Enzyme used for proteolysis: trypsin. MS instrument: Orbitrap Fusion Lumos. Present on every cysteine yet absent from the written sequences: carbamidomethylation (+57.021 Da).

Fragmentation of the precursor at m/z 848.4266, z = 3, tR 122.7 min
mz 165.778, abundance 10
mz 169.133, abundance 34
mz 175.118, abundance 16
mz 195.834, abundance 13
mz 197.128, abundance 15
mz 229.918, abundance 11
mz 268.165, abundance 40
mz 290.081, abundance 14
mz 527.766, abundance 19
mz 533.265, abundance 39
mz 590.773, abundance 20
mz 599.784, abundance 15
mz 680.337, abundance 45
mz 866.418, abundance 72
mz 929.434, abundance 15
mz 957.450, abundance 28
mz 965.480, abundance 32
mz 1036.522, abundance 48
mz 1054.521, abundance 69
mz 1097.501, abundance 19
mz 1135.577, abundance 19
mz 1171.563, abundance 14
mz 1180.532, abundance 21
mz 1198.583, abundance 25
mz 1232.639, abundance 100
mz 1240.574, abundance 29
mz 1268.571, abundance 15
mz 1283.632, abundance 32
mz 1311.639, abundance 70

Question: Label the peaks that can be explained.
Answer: 175.118 is y1; 533.265 is y5; 680.337 is y6; 866.418 is y7; 965.480 is y8; 1036.522 is y9; 1135.577 is y10; 1232.639 is y11; 290.081 is b2; 1097.501 is b10; 599.784 is b11++; 1311.639 is b12; 1180.532 is b11-H2O; 590.773 is b11-H2O++; 1283.632 is a12; 169.133 is int(PV-CO); 197.128 is int(PV); 268.165 is int(PVA)

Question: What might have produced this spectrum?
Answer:
* CETSPRPTPATLPVAVWFGATER 99%

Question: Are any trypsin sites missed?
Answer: It has none.

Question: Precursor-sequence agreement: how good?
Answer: Expected m/z 848.4286; deviation -2.3 ppm.

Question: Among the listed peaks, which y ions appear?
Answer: y1, y5, y6, y7, y8, y9, y10 and y11.